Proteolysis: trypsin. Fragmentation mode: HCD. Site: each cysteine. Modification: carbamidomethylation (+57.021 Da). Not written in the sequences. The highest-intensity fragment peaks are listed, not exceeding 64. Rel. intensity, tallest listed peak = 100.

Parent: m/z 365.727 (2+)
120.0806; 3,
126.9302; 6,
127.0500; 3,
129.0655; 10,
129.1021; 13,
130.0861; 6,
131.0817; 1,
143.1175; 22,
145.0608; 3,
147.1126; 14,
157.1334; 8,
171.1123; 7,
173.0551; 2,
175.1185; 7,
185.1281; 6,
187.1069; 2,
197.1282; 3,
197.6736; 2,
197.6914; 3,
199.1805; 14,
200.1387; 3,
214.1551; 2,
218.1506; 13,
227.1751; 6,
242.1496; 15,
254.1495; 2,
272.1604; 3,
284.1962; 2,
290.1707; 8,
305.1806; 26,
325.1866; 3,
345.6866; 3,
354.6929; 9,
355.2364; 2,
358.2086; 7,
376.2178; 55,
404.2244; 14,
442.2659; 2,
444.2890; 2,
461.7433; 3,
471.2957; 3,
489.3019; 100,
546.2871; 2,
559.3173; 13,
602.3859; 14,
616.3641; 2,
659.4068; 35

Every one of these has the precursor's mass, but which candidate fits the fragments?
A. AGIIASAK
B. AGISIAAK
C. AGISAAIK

A, AGIIASAK. Tally of matched b and y ions: 10 for A, 8 for B and 6 for C.

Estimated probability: 99%
Fragment assignments: 129.0655 [b_2] | 129.1021 [y_1-H2O] | 130.0861 [y_1-NH3] | 143.1175 [int(GI-CO)] | 147.1126 [y_1] | 157.1334 [int(IA-CO)] | 171.1123 [int(GI)] | 185.1281 [int(IA)] | 199.1805 [int(II-CO)] | 200.1387 [y_2-H2O] | 214.1551 [a_3] | 218.1506 [y_2] | 227.1751 [int(II)] | 242.1496 [b_3] | 254.1495 [int(IAS-H2O)] | 272.1604 [int(IAS)] | 284.1962 [int(GII)] | 305.1806 [y_3] | 355.2364 [b_4] | 358.2086 [y_4-H2O] | 376.2178 [y_4] | 471.2957 [y_5-H2O] | 489.3019 [y_5] | 602.3859 [y_6] | 659.4068 [y_7]